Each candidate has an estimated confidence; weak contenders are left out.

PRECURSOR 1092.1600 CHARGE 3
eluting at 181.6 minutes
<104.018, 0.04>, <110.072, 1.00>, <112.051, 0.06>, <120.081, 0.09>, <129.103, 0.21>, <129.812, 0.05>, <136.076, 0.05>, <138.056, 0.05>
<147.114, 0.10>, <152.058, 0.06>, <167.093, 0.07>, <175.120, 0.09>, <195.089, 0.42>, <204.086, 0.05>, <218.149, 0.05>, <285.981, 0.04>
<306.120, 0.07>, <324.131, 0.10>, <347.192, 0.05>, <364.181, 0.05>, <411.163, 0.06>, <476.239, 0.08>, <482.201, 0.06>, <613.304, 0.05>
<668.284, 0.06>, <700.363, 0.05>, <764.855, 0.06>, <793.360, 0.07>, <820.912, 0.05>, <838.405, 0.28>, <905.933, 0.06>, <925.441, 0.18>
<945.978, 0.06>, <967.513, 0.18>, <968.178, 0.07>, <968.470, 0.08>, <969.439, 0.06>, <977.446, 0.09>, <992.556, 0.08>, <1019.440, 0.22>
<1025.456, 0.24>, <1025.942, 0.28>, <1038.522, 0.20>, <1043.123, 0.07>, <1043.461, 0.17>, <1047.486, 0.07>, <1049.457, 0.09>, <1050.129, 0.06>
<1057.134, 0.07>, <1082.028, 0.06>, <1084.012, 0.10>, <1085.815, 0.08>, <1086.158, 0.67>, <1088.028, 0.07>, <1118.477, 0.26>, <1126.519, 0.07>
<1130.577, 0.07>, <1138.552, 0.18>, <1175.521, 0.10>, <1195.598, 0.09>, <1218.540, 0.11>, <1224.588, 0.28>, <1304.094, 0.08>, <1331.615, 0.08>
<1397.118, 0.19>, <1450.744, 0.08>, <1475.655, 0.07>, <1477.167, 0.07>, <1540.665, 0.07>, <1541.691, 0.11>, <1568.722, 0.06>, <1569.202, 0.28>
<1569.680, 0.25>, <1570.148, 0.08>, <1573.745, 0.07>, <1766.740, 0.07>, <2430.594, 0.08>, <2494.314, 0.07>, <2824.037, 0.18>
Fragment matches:
| m/z | ion |
|---|---|
| 147.11 | y1 +K |
| 218.15 | y2 +A |
| 347.19 | y3 +E |
| 476.24 | y4 +E |
| 613.30 | y5 +H |
| 838.41 | y8 +PAG |
| 925.44 | y9 +S |
| 1038.52 | y10 +L |
| 1224.59 | y12 +AD |
| 1475.66 | y26++ |
| 1568.72 | y28++ +GE |
| 195.09 | b2 +HG |
| 324.13 | b3 +E |
| 411.16 | b4 +S |
| 482.20 | b5 +A |
| 668.28 | b6 +W |
| 764.86 | b13++ |
| 793.36 | b14++ +G |
| 1025.46 | b17++ +WYD |
| 1118.48 | b19++ +AD |
| 1218.54 | b21++ +LS |
| 129.10 | y1-H2O |
| 306.12 | b3-H2O |
| 167.09 | a2 |
| 1085.82 | parent-H2O+++ |
| 1086.16 | parent-NH3+++ |
| 110.07 | imm. H |
| 120.08 | imm. F |
| 136.08 | imm. Y |
Peptide: HGESAWNLENRFSGWYDADLSPAGHEEAK picked at isotope +1
Probability: 90%
Alternative assignments: none found
Formula: C144H201N41O48 | Theoretical neutral mass: 3272.4548 Da | Matched intensity: 51% | Bonds covered: 17 of 28 | Source protein: Phosphoglycerate mutase 1 (PGAM1, P18669) | Species: Homo sapiens

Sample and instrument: The sample was taken from Homo sapiens. HLA class I complexes immunoaffinity purified from cells, peptides eluted; some samples SILAC labelled or SCX fractionated; LC-MS/MS on Q Exactive. The sample: material: cells; extract: HLA class I bound peptides (immunoprecipitation); fraction: SCX fraction 3. Fragmented using HCD.